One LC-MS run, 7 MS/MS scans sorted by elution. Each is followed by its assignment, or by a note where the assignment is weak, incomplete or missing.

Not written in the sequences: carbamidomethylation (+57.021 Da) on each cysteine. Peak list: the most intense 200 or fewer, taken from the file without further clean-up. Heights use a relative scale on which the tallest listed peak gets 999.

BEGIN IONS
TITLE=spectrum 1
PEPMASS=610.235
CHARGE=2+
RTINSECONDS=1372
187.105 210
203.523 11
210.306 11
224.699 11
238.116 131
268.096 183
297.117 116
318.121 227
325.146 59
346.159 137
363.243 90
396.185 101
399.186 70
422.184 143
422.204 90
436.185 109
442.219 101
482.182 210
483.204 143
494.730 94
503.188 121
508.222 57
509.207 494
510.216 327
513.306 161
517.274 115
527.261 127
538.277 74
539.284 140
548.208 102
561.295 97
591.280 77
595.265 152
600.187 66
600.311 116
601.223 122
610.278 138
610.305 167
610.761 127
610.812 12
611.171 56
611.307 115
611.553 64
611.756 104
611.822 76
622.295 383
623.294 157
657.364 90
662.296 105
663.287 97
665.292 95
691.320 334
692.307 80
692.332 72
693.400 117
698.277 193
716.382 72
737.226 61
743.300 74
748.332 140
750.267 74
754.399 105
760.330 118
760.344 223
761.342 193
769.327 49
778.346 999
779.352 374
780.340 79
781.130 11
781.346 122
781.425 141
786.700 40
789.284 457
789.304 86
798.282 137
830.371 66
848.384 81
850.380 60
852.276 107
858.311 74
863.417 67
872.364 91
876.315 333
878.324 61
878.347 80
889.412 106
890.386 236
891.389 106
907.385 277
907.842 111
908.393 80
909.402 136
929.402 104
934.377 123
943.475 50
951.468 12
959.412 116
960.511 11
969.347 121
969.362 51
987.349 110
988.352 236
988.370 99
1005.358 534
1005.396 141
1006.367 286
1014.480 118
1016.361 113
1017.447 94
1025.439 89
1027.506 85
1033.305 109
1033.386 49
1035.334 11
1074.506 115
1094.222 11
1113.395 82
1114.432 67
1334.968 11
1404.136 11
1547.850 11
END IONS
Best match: DVESS(ph)LSSCR
Confidence: confident, 99%
Explained peaks:
y3	422.184
y4	509.207
y5	622.295
y6	789.304
y7	876.315
y8	1005.358
y8^2	503.188
b7	798.282
y2-NH3	318.121
y6-H3PO4	691.320
y6-H3PO4^2	346.159
y7-H3PO4	778.346
y7-H2O	858.311
y8-H3PO4	907.385
y8-H2O	987.349
y8-NH3	988.352
a2	187.105
parent-H2O^2	601.223
y5 iso1	623.294
y7-H3PO4 iso1	779.352
y8-H3PO4 iso1	908.393
y8 iso1	1006.367

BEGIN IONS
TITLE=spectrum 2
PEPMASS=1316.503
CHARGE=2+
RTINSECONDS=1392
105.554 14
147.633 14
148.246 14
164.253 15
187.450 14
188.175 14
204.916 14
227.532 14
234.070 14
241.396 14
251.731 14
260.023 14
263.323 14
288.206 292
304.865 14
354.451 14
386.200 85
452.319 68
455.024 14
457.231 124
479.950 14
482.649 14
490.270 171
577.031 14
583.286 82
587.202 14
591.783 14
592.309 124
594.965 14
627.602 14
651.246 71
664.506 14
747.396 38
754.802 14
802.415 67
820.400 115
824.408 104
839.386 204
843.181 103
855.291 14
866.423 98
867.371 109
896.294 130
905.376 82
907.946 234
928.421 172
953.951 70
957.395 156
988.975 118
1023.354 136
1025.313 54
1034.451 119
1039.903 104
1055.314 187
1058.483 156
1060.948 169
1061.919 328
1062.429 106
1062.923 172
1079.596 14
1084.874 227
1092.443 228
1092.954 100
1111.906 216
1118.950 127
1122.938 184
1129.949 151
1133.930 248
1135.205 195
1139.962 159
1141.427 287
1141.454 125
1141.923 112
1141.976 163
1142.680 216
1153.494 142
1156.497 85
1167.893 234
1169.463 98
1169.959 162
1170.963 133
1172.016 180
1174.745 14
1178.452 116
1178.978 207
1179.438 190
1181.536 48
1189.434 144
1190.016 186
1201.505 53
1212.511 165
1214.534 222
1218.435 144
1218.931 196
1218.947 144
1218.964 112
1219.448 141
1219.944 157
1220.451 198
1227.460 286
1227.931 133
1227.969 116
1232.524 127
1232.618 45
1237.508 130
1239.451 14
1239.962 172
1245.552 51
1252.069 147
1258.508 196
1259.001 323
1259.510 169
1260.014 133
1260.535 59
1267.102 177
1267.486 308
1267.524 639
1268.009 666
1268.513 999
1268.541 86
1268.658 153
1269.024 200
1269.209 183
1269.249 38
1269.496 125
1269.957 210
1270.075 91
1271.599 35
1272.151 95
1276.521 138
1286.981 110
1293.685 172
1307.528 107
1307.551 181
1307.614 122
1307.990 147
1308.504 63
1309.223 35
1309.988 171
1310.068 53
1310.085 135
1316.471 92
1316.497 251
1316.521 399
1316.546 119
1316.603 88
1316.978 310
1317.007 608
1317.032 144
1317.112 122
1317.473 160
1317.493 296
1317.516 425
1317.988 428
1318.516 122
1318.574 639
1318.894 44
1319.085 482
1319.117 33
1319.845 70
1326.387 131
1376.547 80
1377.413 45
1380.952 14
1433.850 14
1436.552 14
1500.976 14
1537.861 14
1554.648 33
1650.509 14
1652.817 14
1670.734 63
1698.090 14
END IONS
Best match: GPTSS(ph)PCEEEGDEGEEDRTSDLR
Confidence: possible, 50%
Competing matches: GPTSSPCEEEGDEGEEDRT(ph)SDLR - unlikely, 15%; GPTSSPCEEEGDEGEEDRTS(ph)DLR - unlikely, 15%; GPTS(ph)SPCEEEGDEGEEDRTSDLR - unlikely, 5%; anything else - unlikely, 15%
Explained peaks, assuming the first:
y2	288.206
y4	490.270
y6	747.396
y18^2	1061.919
y21^2	1239.451
b8	896.294
b9	1025.313
y3-NH3	386.200
y20-H3PO4^2	1139.962
parent-H3PO4^2	1267.524
parent-NH3^2	1307.990
parent^2	1316.497
y18^2 iso1	1062.429
y18^2 iso2	1062.923

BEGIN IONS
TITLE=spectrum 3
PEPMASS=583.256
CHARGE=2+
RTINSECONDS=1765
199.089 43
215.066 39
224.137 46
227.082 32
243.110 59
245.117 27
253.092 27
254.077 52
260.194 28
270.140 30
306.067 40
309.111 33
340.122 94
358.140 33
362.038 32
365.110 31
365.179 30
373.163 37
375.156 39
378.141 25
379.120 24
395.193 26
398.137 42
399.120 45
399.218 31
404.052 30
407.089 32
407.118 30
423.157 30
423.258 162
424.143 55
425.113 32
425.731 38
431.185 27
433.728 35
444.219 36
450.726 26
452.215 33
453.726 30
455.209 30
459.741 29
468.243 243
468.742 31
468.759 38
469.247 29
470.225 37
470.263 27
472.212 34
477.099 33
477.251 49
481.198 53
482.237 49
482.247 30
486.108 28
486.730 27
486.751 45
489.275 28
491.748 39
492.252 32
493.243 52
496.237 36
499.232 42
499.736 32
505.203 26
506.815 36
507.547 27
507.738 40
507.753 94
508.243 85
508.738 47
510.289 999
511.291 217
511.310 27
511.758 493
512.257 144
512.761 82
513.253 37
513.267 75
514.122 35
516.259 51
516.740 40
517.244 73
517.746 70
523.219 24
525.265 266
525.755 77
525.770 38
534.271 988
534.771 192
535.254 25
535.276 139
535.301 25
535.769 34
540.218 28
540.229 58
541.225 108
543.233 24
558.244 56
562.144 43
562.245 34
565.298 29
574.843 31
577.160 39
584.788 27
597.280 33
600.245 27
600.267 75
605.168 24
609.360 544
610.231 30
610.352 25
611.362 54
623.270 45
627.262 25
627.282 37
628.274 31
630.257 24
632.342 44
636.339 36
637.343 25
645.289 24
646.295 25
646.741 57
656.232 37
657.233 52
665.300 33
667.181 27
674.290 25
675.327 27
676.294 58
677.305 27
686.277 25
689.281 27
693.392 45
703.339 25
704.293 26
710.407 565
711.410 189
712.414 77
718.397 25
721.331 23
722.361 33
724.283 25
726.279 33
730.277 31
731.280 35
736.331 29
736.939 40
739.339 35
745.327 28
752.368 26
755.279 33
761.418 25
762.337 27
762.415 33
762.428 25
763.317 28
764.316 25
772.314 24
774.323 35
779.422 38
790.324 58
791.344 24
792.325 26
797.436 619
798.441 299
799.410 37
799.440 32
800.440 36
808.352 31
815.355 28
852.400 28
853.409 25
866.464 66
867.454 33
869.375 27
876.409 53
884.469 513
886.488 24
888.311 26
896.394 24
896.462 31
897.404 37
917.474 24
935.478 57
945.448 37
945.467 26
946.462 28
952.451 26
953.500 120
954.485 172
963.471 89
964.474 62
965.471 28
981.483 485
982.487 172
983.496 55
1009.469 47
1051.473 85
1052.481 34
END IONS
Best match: NS(ph)SSTVSYLK
Confidence: confident, 99%
Explained peaks:
y2	260.194
y3	423.258
y4	510.289
y5	609.360
y6	710.407
y7	797.436
y7^2	399.218
y8	884.469
y9	1051.473
b6	656.232
y7-H2O	779.422
y8-H2O	866.464
y8-NH3	867.454
y8-H2O^2	433.728
y9-H3PO4	953.500
y9-H3PO4^2	477.251
b4-H3PO4	358.140
b6-H3PO4	558.244
b7-H3PO4	645.289
b8-H3PO4	808.352
b8-H2O	888.311
parent-H3PO4^2	534.271
y4 iso1	511.291
parent-H3PO4^2 iso1	534.771
parent-H3PO4^2 iso2	535.276
y6 iso1	711.410
y6 iso2	712.414
y7 iso1	798.441
y7 iso2	799.440
y9 iso1	1052.481

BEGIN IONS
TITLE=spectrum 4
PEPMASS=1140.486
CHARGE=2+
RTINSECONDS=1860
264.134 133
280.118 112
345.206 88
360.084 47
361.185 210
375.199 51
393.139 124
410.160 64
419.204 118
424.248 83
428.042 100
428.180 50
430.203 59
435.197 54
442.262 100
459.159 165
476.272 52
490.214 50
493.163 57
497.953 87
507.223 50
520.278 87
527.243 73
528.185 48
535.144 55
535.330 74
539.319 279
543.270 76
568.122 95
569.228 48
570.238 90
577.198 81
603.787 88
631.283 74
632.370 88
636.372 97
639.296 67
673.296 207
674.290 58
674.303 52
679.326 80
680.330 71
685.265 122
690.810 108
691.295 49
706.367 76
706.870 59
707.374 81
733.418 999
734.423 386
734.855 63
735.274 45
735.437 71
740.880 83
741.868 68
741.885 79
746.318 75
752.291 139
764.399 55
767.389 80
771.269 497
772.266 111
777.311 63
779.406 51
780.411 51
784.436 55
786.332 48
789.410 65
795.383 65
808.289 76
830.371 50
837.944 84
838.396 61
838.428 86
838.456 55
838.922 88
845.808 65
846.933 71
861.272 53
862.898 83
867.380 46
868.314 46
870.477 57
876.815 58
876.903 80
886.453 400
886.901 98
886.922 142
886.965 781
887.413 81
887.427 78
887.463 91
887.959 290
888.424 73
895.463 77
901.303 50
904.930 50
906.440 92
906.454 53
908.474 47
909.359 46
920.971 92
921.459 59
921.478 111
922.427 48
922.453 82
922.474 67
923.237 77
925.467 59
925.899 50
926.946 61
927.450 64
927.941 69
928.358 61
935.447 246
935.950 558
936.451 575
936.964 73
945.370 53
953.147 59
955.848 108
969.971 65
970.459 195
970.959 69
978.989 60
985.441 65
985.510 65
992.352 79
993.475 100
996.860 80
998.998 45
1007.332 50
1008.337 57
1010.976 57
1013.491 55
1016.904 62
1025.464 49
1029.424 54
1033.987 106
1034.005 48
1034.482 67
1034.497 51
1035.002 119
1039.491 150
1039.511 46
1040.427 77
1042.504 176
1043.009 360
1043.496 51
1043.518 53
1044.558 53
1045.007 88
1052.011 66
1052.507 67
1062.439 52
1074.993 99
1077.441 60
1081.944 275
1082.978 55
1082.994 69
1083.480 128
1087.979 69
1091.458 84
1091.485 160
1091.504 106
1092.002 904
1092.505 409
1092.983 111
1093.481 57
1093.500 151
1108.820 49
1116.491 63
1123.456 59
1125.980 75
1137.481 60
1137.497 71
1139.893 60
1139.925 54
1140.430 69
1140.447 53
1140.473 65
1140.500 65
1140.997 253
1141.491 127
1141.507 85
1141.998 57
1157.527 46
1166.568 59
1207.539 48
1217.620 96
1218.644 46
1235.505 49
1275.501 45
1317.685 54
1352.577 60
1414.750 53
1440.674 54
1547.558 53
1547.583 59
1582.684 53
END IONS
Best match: DQS(ph)PPPS(ph)PPPSYHPPPPPTK
Confidence: confident, 98%
Explained peaks:
y3	345.206
y4	442.262
y5	539.319
y6	636.372
y7	733.418
y8	870.477
y11	1217.620
y13^2	706.367
y15^2	838.396
y16^2	886.922
y17^2	935.447
y19^2	1082.994
b13	1547.558
b18^2	1016.904
y4-H2O	424.248
y14-H3PO4^2	740.880
y15-H3PO4^2	789.410
y16-H3PO4^2	837.944
y17-H3PO4^2	886.453
y17-NH3^2	926.946
y18-H3PO4^2	969.971
y19-H3PO4^2	1033.987
b4-H3PO4	410.160
b5-H3PO4	507.223
b7-H3PO4	771.269
b8-H3PO4	868.314
b10-H3PO4	1062.439
parent-H3PO4^2	1091.504
S(ph)PPP internal	459.159
y13^2 iso1	706.870
y13^2 iso2	707.374
y7 iso1	734.423
b7-H3PO4 iso1	772.266
y16^2 iso1	887.427
y17-NH3^2 iso1	927.450
y19-H3PO4^2 iso1	1034.482
y19-H3PO4^2 iso1	1034.497
y19-H3PO4^2 iso2	1035.002

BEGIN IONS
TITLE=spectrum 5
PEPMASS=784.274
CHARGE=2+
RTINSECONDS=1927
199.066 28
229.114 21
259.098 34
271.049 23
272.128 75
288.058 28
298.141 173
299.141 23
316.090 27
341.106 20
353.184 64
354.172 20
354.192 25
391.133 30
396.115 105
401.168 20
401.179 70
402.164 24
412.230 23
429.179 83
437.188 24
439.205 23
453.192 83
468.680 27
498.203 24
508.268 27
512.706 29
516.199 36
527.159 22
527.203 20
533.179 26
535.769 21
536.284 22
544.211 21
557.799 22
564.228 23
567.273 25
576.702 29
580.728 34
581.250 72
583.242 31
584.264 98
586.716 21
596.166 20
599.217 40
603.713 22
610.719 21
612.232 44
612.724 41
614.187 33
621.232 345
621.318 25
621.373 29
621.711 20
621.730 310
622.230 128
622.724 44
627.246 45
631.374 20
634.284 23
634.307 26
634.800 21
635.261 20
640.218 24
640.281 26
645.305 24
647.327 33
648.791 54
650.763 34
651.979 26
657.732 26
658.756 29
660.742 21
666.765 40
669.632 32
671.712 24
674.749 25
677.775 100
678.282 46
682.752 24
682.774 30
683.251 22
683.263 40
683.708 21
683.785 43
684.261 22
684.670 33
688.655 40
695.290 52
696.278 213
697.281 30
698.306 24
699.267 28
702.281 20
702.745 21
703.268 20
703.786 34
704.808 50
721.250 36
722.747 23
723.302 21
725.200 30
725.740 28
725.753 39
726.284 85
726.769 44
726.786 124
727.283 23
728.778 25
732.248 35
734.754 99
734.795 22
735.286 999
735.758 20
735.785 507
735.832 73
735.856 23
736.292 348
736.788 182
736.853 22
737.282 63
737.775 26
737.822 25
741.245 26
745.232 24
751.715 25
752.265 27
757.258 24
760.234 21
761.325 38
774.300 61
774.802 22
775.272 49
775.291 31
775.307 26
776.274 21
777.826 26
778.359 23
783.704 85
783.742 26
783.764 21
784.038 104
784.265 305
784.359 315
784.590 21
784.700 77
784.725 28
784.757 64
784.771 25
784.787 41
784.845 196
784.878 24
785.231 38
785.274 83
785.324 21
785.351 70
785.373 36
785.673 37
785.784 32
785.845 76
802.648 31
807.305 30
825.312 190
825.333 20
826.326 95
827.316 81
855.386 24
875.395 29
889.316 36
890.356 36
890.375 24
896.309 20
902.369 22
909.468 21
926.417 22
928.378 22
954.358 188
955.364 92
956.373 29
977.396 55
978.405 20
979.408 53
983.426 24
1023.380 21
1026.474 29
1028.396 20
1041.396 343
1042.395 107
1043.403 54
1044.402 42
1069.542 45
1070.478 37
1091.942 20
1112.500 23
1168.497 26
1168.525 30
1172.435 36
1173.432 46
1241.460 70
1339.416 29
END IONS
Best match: DLS(ph)MSEEDQM(ox)MR
Confidence: possible, 50%
Competing matches: DLS(ph)MSEEDQMM(ox)R - possible, 45%
Explained peaks, assuming the first:
y3	453.192
y4	581.250
y5	696.278
y6	825.312
y7	954.358
y8	1041.396
y9	1172.435
y9^2	586.716
y10	1339.416
y11^2	726.769
b2	229.114
b3	396.115
b4	527.159
b5	614.187
y4-NH3	564.228
y6-CH4SO	761.325
y6-H2O	807.305
y7-H2O^2	468.680
y8-CH4SO	977.396
y8-H2O	1023.380
y10-H3PO4	1241.460
y10-H3PO4^2	621.232
y11-H3PO4^2	677.775
b3-H3PO4	298.141
b4-H3PO4	429.179
b7-H3PO4	774.300
b8-H3PO4	889.316
parent-H3PO4^2	735.286
parent-H2O^2	775.272
b3-H3PO4 iso1	299.141
y11-H3PO4^2 iso1	678.282
y5 iso1	697.281
parent-H3PO4^2 iso1	735.785
parent-H3PO4^2 iso2	736.292
parent-H3PO4^2 iso3	736.788
y7 iso1	955.364
y7 iso2	956.373
y8-CH4SO iso1	978.405
y8 iso1	1042.395
y8 iso2	1043.403
y8 iso3	1044.402
y9 iso1	1173.432

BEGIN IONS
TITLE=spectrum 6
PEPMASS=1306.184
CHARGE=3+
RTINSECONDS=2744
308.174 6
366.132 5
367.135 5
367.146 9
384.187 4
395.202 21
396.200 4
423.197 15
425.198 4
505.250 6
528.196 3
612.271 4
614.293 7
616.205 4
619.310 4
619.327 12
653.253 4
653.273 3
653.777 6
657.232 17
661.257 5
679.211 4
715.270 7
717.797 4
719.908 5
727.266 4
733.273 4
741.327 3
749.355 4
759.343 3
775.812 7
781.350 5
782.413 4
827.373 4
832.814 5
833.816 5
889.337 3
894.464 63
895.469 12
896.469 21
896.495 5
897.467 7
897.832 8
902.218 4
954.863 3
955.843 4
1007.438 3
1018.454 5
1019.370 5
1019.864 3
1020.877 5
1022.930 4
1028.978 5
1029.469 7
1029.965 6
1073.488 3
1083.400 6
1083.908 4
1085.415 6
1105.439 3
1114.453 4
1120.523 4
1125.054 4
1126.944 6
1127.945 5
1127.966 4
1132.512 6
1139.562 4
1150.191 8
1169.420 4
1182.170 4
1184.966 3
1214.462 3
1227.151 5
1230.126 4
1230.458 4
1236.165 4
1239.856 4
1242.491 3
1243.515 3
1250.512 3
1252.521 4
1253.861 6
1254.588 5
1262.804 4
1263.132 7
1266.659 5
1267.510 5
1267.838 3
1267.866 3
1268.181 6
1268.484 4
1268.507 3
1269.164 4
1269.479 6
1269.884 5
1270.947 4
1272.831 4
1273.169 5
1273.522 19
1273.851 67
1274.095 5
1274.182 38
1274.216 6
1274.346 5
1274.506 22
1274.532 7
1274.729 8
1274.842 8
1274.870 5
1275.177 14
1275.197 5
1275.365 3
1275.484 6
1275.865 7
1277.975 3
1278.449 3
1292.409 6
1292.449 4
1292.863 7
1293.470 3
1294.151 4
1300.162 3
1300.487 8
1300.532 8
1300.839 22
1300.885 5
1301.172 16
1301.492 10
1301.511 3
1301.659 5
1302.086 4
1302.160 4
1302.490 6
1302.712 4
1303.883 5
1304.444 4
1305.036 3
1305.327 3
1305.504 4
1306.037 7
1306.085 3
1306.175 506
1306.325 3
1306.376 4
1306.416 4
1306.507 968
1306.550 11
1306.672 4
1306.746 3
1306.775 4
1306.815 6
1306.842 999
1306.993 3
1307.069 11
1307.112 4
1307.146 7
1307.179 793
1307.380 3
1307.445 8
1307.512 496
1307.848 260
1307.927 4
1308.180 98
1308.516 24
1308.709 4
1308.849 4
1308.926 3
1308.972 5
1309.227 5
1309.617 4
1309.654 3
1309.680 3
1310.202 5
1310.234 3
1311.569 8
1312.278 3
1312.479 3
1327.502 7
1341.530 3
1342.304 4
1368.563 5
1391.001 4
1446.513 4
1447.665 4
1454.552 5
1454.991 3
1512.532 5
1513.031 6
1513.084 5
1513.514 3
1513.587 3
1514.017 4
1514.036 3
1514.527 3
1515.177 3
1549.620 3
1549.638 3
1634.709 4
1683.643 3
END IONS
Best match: DLGHPVEEEDELESGDQEDEDDES(ph)EDPGKDLDHI
Confidence: probable, 85%
Competing matches: anything else - unlikely, 15%
Explained peaks:
y3	384.187
y8	894.464
y9^2	505.250
y11^2	653.273
y12^2	717.797
y13	1549.620
y14^2	832.814
y16^2	954.863
y17^2	1019.370
y18^2	1083.400
y20^2	1169.420
y33^3	1267.838
b4	423.197
b6	619.327
b11	1250.512
b20^2	1126.944
y10-H2O	1120.523
a4	395.202
parent-H3PO4^3	1273.522
parent-H2O^3	1300.162
parent^3	1306.175
y8 iso1	895.469
y17^2 iso1	1019.864
y18^2 iso1	1083.908
y33^3 iso1	1268.181
y33^3 iso2	1268.507
parent-H3PO4^3 iso1	1273.851
parent-H3PO4^3 iso2	1274.182
parent-H3PO4^3 iso3	1274.506
parent-H2O^3 iso1	1300.487

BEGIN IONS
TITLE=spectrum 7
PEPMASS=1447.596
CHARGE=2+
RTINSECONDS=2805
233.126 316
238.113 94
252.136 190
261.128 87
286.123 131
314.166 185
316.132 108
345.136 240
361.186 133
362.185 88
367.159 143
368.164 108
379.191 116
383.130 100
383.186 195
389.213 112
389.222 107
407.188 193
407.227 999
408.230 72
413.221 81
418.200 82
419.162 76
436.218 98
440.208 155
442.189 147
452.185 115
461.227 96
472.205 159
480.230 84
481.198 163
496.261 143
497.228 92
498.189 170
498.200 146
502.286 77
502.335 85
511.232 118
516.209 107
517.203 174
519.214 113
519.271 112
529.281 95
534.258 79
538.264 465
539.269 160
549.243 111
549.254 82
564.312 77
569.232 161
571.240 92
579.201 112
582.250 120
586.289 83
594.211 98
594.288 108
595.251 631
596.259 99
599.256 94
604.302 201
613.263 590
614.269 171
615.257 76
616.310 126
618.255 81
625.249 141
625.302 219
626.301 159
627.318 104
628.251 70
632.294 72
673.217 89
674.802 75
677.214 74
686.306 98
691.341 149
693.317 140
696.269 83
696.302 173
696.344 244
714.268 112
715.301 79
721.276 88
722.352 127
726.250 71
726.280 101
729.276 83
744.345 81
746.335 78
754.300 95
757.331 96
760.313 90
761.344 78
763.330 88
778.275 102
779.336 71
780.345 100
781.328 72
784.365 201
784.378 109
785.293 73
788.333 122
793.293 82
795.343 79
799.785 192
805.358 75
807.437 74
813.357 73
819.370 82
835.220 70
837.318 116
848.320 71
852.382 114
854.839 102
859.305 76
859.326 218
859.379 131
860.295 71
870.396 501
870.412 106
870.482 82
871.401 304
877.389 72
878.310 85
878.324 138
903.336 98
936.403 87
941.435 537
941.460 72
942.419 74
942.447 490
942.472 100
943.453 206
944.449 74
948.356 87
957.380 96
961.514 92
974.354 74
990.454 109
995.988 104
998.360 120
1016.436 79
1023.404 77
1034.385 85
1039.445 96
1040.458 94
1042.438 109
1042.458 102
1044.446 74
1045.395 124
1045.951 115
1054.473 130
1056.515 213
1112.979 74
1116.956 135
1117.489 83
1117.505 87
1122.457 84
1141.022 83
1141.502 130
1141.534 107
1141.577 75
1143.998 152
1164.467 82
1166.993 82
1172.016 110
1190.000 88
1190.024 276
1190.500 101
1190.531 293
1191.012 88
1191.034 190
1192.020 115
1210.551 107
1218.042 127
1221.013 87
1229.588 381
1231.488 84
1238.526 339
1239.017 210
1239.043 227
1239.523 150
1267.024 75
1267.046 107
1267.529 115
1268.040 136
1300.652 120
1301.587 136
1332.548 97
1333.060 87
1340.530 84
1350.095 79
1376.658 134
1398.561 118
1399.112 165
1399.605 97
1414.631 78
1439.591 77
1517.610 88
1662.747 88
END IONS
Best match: TEMGPPPSPASTCSDAS(ph)SIASSASMPYK
Confidence: possible, 40%
Competing matches: TEMGPPPSPASTCSDASS(ph)IASSASMPYK - unlikely, 25%; TEMGPPPSPASTCS(ph)DASSIASSASMPYK - unlikely, 10%; TEMGPPPS(ph)PASTCSDASSIASSASMPYK - unlikely, 10%; anything else - unlikely, 15%
Explained peaks, assuming the first:
y3	407.227
y4	538.264
y5	625.302
y6	696.344
y8	870.396
y9	941.435
y23^2	1190.000
y24^2	1238.526
y25^2	1267.046
y26^2	1332.548
b4	419.162
b5	516.209
b6	613.263
y8-H2O	852.382
y12-H3PO4	1210.551
y23-H3PO4^2	1141.022
y25-H3PO4^2	1218.042
b5-H2O	498.200
b6-H2O	595.251
b8-H2O	779.336
MGP internal	286.123
SMP internal	316.132
PASTC internal	517.203
y3 iso1	408.230
y4 iso1	539.269
b6-H2O iso1	596.259
b6 iso1	614.269
y5 iso1	626.301
y8 iso1	871.401
y23-H3PO4^2 iso1	1141.534
y23^2 iso1	1190.500
y23^2 iso2	1191.012
y24^2 iso1	1239.017
y24^2 iso2	1239.523
y26^2 iso1	1333.060

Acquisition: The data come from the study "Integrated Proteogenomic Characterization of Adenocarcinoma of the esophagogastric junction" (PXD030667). The sample comes from Homo sapiens. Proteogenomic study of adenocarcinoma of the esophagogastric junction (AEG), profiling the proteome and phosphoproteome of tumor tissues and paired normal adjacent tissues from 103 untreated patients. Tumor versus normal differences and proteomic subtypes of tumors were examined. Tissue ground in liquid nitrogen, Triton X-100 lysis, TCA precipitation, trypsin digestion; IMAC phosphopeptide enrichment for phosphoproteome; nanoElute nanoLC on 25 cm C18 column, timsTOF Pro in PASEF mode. Digest: trypsin.